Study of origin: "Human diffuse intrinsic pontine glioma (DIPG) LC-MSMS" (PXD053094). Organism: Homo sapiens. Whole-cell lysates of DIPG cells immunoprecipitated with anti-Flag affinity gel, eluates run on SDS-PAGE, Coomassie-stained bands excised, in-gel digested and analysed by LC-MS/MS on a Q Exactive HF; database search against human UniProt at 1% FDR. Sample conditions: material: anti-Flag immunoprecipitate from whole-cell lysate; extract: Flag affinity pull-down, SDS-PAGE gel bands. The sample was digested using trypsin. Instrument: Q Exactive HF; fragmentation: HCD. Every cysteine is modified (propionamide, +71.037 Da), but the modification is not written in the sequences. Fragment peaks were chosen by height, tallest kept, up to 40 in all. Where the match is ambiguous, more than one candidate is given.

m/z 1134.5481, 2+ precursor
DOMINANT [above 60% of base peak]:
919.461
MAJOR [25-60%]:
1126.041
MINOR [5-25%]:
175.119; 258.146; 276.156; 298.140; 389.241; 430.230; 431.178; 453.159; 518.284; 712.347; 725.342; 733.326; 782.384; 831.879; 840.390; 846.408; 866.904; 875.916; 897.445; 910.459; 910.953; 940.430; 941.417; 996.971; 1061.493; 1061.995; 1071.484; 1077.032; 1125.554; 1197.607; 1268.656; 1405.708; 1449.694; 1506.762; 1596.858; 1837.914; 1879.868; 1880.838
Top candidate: no reliable match
Precursor neutral mass: 2267.082 Da